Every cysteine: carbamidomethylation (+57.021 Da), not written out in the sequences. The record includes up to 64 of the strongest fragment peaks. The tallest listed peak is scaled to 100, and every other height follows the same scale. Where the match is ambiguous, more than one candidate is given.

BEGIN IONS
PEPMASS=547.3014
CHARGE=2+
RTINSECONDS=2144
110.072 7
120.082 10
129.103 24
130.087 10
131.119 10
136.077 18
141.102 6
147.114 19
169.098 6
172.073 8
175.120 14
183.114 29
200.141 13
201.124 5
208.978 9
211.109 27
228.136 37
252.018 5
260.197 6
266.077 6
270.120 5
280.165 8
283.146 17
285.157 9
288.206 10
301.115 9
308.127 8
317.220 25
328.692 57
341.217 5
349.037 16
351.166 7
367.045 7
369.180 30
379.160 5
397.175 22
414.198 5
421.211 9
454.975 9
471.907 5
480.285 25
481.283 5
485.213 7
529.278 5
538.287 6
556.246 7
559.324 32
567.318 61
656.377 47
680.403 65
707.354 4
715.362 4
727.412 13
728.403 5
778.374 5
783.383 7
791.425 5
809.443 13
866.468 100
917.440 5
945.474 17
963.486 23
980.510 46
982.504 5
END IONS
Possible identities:
1) LNGEISYGIK | secure
Modified residues: none
Molecular formula: C49H80N12O16
Matched intensity: 59%
Backbone bonds with an ion: 9 of 9
Source protein: Protocadherin alpha-12 (PCDHA12, Q9UN75)
Position in protein: 273-282
Taxon: Homo sapiens
Observed mass: 1092.588 Da
Order taken from the database: none
Explained peaks: 129.103 y1-18, 130.087 y1-17, 136.077 immonium Y, 147.114 y1, 172.073 internal NG, 183.114 internal IS-18, 200.141 a2, 201.124 internal IS, 211.109 b2-17, 228.136 b2, 260.197 y2, 285.157 b3, 301.115 internal NGE, 308.127 internal SYG, 317.220 y3, 397.175 b4-17, 414.198 b4, 421.211 internal ISYG, 480.285 y4, 567.318 y5, 680.403 y6, 809.443 y7, 866.468 y8, 963.486 y9-17, 980.510 y9

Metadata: The sample was prepared from Homo sapiens. Fragmentation = HCD.